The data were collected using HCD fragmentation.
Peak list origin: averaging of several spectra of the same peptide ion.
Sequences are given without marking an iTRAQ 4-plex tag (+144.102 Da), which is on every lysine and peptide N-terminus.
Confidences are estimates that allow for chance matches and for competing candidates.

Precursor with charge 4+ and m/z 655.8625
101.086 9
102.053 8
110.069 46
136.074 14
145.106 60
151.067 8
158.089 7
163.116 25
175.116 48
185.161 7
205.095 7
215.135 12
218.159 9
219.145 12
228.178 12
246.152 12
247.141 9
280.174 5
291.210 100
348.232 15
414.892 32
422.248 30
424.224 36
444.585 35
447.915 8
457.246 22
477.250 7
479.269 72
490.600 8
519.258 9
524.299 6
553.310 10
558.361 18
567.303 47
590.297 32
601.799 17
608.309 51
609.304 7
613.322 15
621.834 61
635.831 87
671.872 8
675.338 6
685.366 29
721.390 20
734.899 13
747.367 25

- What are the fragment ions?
  y1 = 291.210, y2 = 422.248, y3 = 479.269, y4 = 608.309, y5 = 721.390, b1 = 246.152, b3 = 519.258, b5 = 747.367, b7++ = 567.303, b8++ = 635.831, b8+++ = 424.224, b9++ = 685.366, b9+++ = 457.246, b10++ = 734.899, y4-H2O = 590.297, a1 = 218.159, internal-FG = 205.095, internal-VF-CO = 219.145, internal-VF = 247.141, internal-NKH = 524.299, immonium E = 102.053, immonium H = 110.069, intact tag = 145.106, y4 isotope = 609.304

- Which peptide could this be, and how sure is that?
  TSWLDNKHVVFGQVIEGMK (confidence 0.99)

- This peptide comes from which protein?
  Peptidyl-prolyl cis-trans isomerase CYP20-3, chloroplastic (CYP20-3, P34791), residues 210 to 228.

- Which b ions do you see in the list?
  b1, b3, b5, b7, b8, b9 and b10.

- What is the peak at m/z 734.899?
  At m/z 734.899: b10++, corresponding to the first 10 residues (TSWLDNKHVV), charge 2+.

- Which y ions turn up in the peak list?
  y1, y2, y3, y4 and y5.